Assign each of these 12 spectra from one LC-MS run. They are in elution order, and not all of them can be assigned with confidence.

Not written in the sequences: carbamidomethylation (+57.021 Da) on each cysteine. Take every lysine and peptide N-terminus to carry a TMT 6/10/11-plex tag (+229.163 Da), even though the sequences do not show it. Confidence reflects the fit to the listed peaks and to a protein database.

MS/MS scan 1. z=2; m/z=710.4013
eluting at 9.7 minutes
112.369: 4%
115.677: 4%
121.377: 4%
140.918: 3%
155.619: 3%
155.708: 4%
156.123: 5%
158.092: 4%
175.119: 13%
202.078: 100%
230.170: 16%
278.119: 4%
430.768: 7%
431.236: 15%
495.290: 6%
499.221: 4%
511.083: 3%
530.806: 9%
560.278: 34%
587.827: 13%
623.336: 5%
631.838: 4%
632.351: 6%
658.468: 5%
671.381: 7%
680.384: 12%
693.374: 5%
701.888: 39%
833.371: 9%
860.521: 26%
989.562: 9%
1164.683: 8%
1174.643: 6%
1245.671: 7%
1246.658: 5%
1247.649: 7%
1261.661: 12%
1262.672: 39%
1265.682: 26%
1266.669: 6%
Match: KASDEANAR (probable, 90%)
Observed mass: 1418.788 Da
Peak annotations: 158.092 is y1-NH3 | 175.119 is y1 | 230.170 is tag ion | 430.768 is b4 2+ | 431.236 is y4 | 495.290 is b5 2+ | 530.806 is b6 2+ | 560.278 is y5 | 587.827 is b7 2+ | 623.336 is b8 2+ | 658.468 is b2 | 701.888 is prec-NH3 2+ | 833.371 is y8 | 860.521 is b4 | 989.562 is b5 | 1174.643 is b7 | 1245.671 is b8

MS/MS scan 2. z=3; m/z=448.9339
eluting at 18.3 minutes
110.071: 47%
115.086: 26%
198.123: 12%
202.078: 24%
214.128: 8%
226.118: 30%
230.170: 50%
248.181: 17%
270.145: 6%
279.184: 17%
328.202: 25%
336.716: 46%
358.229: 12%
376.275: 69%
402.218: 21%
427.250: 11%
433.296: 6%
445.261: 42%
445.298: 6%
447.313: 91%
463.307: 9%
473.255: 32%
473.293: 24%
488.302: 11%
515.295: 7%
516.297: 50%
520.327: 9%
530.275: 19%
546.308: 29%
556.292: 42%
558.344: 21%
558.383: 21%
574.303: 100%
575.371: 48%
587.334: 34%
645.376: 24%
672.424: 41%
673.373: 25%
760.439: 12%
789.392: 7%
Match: GDATVPQAK (secure, 98%)
Observed mass: 1343.780 Da
Peak annotations: 198.123 is internal PQ-CO | 226.118 is internal PQ | 230.170 is tag ion | 328.202 is y4-NH3 2+ | 336.716 is y4 2+ | 376.275 is y1 | 402.218 is b2 | 445.261 is a3 | 447.313 is y2 | 473.255 is b3 | 546.308 is a4 | 556.292 is b4-H2O | 558.344 is y3-NH3 | 574.303 is b4 | 575.371 is y3 | 645.376 is a5 | 672.424 is y4 | 673.373 is b5

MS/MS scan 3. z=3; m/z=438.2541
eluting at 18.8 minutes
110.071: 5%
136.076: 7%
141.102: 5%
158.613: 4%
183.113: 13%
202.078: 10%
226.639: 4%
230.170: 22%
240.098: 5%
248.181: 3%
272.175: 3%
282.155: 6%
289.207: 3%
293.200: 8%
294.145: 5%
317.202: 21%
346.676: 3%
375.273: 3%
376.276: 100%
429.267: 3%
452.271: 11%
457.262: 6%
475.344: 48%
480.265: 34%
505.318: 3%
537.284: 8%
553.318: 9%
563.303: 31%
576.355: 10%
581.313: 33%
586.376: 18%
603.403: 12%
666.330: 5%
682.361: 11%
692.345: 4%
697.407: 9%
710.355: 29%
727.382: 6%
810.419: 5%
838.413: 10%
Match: SYTEQVK (probable, 95%)
Observed mass: 1311.740 Da
Peak annotations: 136.076 is Y immonium | 230.170 is tag ion | 289.207 is a1 | 317.202 is b1 | 376.276 is y1 | 452.271 is a2 | 475.344 is y2 | 480.265 is b2 | 553.318 is a3 | 563.303 is b3-H2O | 581.313 is b3 | 586.376 is y3-NH3 | 603.403 is y3 | 682.361 is a4 | 692.345 is b4-H2O | 710.355 is b4 | 810.419 is a5 | 838.413 is b5

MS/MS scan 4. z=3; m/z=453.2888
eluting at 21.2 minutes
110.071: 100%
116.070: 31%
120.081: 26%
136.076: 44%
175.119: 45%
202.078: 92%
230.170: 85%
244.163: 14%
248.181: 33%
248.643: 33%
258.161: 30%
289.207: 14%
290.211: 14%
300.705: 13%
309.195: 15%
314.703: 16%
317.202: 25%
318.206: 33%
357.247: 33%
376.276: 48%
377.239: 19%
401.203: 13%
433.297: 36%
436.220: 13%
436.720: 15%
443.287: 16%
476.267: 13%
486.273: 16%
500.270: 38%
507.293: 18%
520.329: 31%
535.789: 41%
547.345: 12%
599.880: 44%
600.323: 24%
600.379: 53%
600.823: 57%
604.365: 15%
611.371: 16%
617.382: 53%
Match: REILPSGK (probable, 90%)
Observed mass: 1356.845 Da
Peak annotations: 230.170 is tag ion | 258.161 is b2 2+ | 309.195 is y4 2+ | 314.703 is b3 2+ | 376.276 is y1 | 433.297 is y2 | 520.329 is y3 | 611.371 is b3-NH3 | 617.382 is y4

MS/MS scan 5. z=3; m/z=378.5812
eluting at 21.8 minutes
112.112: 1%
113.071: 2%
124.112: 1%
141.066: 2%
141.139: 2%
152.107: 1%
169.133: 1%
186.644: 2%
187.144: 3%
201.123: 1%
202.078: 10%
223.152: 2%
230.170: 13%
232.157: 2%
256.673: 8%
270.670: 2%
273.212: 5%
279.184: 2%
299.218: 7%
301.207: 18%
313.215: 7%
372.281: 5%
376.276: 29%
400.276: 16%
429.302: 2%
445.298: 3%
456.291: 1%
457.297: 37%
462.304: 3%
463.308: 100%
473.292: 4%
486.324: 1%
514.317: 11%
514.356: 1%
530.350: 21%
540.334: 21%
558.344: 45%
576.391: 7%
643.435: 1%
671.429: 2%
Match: AVGTISK (probable, 90%)
Observed mass: 1132.722 Da
Peak annotations: 201.123 is internal IS | 223.152 is y2-H2O 2+ | 230.170 is tag ion | 232.157 is y2 2+ | 273.212 is a1 | 301.207 is b1 | 372.281 is a2 | 376.276 is y1 | 400.276 is b2 | 429.302 is a3 | 445.298 is y2-H2O | 457.297 is b3 | 463.308 is y2 | 530.350 is a4 | 540.334 is b4-H2O | 558.344 is b4 | 576.391 is y3 | 643.435 is a5 | 671.429 is b5

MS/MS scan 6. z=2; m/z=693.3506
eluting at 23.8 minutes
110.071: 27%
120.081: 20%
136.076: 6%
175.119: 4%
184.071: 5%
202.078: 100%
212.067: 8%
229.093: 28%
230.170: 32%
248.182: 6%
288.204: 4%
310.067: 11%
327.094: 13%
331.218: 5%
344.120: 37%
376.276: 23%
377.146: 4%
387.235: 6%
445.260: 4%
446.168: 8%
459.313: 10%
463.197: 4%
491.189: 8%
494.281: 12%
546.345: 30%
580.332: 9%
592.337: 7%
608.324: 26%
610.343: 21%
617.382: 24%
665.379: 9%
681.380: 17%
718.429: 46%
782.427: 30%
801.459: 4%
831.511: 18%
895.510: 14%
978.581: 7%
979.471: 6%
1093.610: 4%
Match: no confident match
Observed mass: 1384.687 Da

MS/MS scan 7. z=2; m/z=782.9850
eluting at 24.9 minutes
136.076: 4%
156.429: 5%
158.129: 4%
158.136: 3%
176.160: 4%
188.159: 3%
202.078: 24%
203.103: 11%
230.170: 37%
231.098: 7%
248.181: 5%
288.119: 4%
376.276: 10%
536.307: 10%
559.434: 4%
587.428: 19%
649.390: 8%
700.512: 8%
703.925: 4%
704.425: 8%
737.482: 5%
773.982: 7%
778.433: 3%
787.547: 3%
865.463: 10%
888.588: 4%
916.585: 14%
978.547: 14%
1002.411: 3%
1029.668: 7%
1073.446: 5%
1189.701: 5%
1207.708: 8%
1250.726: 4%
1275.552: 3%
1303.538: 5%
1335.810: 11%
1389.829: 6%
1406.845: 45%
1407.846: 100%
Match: KLSEICK (probable, 95%)
Observed mass: 1563.955 Da
Peak annotations: 230.170 is tag ion | 376.276 is y1 | 536.307 is y2 | 559.434 is a1 | 587.428 is b1 | 649.390 is y3 | 700.512 is b2 | 773.982 is prec-H2O 2+ | 778.433 is y4 | 787.547 is b3 | 865.463 is y5 | 888.588 is a4 | 916.585 is b4 | 978.547 is y6 | 1029.668 is b5 | 1189.701 is b6

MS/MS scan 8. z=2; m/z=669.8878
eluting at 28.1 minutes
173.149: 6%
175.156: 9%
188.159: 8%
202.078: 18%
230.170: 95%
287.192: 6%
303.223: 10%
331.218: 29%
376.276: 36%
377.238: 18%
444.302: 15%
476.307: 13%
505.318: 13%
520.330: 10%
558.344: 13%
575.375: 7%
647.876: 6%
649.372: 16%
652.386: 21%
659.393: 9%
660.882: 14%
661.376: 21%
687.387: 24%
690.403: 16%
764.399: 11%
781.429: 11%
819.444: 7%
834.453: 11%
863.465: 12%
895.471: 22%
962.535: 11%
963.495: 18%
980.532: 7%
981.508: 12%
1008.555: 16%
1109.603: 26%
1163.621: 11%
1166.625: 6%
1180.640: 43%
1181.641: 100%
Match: TLDM(ox)ISGK (uncertain, 40%); alternatively LQSEFEK (outside chance, 20%)
Another sequence also explains some of the peaks.
Observed mass: 1337.761 Da
Peak annotations, taking the likeliest candidate: 230.170 is tag ion | 303.223 is a1 | 331.218 is b1 | 376.276 is y1 | 444.302 is b2 | 520.330 is y3 | 660.882 is prec-H2O 2+ | 661.376 is prec-NH3 2+ | 819.444 is b5 | 895.471 is y6 | 963.495 is b7 | 1008.555 is y7

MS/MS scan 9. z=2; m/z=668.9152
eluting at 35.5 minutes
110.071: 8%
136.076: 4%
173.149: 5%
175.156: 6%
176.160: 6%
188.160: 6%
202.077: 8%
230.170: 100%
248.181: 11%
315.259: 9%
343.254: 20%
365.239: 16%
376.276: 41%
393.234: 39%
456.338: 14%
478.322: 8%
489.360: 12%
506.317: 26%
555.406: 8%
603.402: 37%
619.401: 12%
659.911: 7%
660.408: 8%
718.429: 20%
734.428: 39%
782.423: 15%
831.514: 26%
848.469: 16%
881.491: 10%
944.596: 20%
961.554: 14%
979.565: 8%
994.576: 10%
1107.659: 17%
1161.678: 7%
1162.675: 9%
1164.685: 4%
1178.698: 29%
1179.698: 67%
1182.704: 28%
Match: YILDNLK (probable, 85%)
Observed mass: 1335.816 Da
Peak annotations: 136.076 is Y immonium | 230.170 is tag ion | 365.239 is a1 | 376.276 is y1 | 393.234 is b1 | 478.322 is a2 | 489.360 is y2 | 506.317 is b2 | 603.402 is y3 | 619.401 is b3 | 659.911 is prec-H2O 2+ | 660.408 is prec-NH3 2+ | 718.429 is y4 | 734.428 is b4 | 831.514 is y5 | 848.469 is b5 | 944.596 is y6 | 961.554 is b6

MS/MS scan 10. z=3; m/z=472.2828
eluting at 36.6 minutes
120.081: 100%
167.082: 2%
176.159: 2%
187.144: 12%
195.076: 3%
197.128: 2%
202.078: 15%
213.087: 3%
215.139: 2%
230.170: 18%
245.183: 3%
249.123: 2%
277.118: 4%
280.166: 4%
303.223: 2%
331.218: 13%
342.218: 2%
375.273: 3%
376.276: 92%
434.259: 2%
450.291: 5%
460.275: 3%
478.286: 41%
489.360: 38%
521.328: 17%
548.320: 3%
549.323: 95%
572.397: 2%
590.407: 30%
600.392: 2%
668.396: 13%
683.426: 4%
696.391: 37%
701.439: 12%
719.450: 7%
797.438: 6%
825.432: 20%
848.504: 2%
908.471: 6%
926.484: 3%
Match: TFAFETLK (secure, 98%)
Observed mass: 1413.827 Da
Peak annotations: 120.081 is F immonium | 187.144 is internal TL-CO | 197.128 is internal TL-H2O | 215.139 is internal TL | 230.170 is tag ion | 245.183 is y2 2+ | 249.123 is internal FE-CO | 277.118 is internal FE | 303.223 is a1 | 331.218 is b1 | 376.276 is y1 | 450.291 is a2 | 460.275 is b2-H2O | 478.286 is b2 | 489.360 is y2 | 521.328 is a3 | 549.323 is b3 | 572.397 is y3-H2O | 590.407 is y3 | 668.396 is a4 | 696.391 is b4 | 701.439 is y4-H2O | 719.450 is y4 | 797.438 is a5 | 825.432 is b5 | 848.504 is y5-H2O | 908.471 is b6-H2O | 926.484 is b6

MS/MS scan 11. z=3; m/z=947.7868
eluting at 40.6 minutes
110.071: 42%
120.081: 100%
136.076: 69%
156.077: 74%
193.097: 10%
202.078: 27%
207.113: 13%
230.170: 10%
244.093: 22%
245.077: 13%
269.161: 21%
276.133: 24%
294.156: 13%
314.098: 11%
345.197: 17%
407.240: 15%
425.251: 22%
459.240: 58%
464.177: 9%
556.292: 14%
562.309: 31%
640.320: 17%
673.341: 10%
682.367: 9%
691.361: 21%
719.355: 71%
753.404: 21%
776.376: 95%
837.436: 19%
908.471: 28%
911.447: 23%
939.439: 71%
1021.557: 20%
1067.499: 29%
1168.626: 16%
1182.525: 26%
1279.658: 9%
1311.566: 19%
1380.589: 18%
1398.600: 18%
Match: unknown
Observed mass: 2840.339 Da

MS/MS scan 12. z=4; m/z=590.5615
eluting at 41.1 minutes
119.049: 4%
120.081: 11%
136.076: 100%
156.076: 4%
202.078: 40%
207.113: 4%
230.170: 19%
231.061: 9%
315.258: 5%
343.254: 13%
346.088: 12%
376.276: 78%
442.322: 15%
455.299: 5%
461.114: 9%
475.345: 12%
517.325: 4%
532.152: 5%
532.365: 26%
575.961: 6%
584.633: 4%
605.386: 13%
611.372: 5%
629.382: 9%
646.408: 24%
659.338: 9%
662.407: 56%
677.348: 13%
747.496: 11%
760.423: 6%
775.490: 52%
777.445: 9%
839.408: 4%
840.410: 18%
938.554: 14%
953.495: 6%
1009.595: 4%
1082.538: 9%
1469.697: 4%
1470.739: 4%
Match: IVYGLYADDDDLMNGVK (secure, 99%)
Observed mass: 2358.217 Da
Peak annotations: 136.076 is Y immonium | 230.170 is tag ion | 231.061 is internal DD | 315.258 is a1 | 343.254 is b1 | 346.088 is internal DDD | 376.276 is y1 | 442.322 is b2 | 461.114 is internal DDDD | 475.345 is y2 | 532.365 is y3 | 605.386 is b3 | 629.382 is y4-NH3 | 646.408 is y4 | 662.407 is b4 | 747.496 is a5 | 760.423 is y5-NH3 | 775.490 is b5 | 777.445 is y5 | 840.410 is y13-H2O 2+ | 938.554 is b6 | 1009.595 is b7 | 1469.697 is b11

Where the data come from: The sample was prepared from Chryseobacterium sp. P567. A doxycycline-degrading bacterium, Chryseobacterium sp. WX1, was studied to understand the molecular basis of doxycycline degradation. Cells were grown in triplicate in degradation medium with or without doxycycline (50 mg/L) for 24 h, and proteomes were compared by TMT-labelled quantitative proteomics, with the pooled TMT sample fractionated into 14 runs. Sample details: strain: WX1; material: cells; time: 24 h; medium: doxycycline degradation medium. Digestion enzyme: trypsin. Instrument = Orbitrap Exploris 480; fragmentation = HCD.